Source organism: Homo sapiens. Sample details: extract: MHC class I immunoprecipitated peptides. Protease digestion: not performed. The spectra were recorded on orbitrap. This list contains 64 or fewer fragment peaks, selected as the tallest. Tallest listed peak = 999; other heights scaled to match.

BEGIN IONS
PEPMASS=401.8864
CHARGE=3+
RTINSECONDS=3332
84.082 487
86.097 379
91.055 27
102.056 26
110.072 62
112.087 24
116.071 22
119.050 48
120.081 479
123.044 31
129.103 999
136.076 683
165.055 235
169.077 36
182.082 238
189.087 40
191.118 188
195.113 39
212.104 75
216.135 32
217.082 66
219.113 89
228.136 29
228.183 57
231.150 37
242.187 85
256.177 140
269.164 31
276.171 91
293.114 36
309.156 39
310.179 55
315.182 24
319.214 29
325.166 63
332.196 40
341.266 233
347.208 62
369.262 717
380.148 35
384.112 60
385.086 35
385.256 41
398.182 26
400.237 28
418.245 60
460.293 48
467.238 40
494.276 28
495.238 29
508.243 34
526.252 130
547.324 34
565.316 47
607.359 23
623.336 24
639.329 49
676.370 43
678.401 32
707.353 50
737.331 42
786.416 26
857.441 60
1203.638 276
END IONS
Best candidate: AFKAFLKSEY (99%)
Modified residues: none
Chemical formula: C59H86N12O15
Calculated monoisotopic mass: 1202.6336 Da
Precursor mass error: +3.2 ppm
Bond coverage: 6 of 9
Organism: Homo sapiens
Neutral mass: 1202.637 Da
Stretches of unproven order: A1-F2, K7-E9
Fragment matches:
ion	m/z
K-NH3 immonium	84.082
L/I immonium	86.097
E immonium	102.056
F immonium	120.081
Y immonium	136.076
y1+	182.082
a2+	191.118
b2+	219.113
y2-H2O+	293.114
a3+	319.214
int AFL	332.196
b3+	347.208
y3-H2O+	380.148
b4-H2O+	400.237
b4+	418.245
int KAFL	460.293
int FKAF	494.276
y4-H2O+	508.243
y4+	526.252
b5+	565.316
y5+	639.329
b6+	678.401
y7+	857.441
precursor+	1203.638